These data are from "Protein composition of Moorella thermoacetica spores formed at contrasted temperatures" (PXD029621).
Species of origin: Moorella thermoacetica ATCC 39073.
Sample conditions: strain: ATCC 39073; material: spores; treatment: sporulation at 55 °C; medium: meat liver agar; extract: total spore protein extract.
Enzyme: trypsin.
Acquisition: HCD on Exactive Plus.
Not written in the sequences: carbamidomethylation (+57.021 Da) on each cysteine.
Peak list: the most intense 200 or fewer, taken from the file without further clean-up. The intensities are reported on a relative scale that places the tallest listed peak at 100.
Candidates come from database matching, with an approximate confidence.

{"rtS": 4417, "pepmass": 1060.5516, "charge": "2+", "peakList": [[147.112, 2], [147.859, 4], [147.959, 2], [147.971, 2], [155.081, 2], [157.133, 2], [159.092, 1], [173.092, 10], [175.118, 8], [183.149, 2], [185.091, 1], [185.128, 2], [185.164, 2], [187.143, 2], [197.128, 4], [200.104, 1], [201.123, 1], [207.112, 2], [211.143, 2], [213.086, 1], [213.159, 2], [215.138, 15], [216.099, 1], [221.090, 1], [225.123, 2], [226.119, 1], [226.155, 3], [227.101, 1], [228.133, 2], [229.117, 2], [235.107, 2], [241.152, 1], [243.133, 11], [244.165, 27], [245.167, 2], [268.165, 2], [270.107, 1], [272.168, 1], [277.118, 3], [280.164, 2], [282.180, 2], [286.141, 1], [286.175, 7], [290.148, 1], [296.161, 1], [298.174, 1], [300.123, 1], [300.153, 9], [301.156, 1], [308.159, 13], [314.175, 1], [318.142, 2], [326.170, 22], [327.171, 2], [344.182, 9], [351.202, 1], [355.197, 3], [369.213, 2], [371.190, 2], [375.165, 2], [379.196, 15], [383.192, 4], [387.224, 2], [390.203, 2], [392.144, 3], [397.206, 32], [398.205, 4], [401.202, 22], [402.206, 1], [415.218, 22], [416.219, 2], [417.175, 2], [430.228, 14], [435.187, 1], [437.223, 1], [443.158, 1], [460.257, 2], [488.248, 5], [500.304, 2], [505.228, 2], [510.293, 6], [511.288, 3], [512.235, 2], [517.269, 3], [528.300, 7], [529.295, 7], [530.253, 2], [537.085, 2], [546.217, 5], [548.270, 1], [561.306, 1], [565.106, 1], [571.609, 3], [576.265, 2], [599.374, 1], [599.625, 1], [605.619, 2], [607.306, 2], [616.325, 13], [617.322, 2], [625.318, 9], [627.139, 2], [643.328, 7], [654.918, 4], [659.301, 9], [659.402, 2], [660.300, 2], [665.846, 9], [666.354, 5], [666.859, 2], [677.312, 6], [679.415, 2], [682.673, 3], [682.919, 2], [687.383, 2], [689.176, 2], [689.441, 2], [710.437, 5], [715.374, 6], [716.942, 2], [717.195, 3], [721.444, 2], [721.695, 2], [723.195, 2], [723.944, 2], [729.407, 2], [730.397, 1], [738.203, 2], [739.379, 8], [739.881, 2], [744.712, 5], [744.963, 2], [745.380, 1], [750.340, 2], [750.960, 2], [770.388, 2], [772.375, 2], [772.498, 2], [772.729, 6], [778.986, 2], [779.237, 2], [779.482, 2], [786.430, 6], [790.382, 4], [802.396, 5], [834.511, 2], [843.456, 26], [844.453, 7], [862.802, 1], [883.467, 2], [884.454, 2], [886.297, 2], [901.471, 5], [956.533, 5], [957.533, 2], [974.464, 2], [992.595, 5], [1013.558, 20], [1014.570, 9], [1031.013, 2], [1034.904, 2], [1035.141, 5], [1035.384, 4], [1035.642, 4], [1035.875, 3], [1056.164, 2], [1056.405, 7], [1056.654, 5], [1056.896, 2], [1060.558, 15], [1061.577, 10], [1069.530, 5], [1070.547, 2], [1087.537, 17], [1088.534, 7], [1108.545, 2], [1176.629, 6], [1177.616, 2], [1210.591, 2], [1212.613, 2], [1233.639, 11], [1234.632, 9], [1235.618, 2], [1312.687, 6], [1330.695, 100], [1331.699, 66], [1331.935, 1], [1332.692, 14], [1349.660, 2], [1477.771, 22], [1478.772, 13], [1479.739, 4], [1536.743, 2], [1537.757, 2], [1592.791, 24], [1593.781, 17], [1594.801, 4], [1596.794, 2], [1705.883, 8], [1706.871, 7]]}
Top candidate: EITALDFPGYGIGGLSVGEPK (0.99)
Modified residues: none; Elemental formula: C97H150N22O31; Theoretical neutral mass: 2119.0837 Da; Mass error: +2.3 ppm; Matched intensity: 63%; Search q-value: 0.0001; Neutral mass: 2119.089 Da; Order taken from the database: E1-I2, G18-E19
Peak annotations:
1330.70 y(14)
1331.70 y(14) 13C
397.21 b(4)-18
244.17 y(2)
843.46 y(9)
1592.79 y(16)
1477.77 y(15)
326.17 b(3)-18
415.22 b(4)
401.20 TALD internal
1013.56 y(11)
215.14 a(2)
430.23 y(4)
1332.69 y(14) 13C2
616.33 y(6)
1478.77 y(15) 13C
243.13 b(2)
1233.64 y(13)
173.09 TA internal
1234.63 y(13) 13C
300.15 ALD internal
344.18 b(3)
625.32 b(6)-18
665.85 y(14)^2
1705.88 y(17)
739.38 y(15)^2
844.45 y(9) 13C
643.33 b(6)
286.18 ITA internal
529.30 y(5)
528.30 b(5)
786.43 y(8)
1176.63 y(12)
510.29 b(5)-18
1312.69 y(14)-18
666.35 y(14)^2 13C
488.25 PGYGI internal
956.53 y(10)
383.19 VGEP internal
511.29 y(5)-18
226.16 y(2)-18
355.20 y(3)-18
375.17 PGYG internal
327.17 b(3)-18 13C
225.12 b(2)-18
147.11 y(1)
268.17 ITA-18 internal
417.18 DFPG internal
739.88 y(15)^2 13C
772.38 b(7)-18
957.53 y(10) 13C
245.17 y(2) 13C
185.13 AL internal
387.22 a(4)
155.08 PG internal
416.22 b(4) 13C
318.14 PGY internal
729.41 y(7)
666.86 y(14)^2 13C2
157.13 AL-28 internal
500.30 a(5)
229.12 LD internal
228.13 GIG internal
402.21 TALD internal 13C
201.12 LS internal
227.10 EP internal
286.14 VGE internal
301.16 ALD internal 13C
221.09 GY internal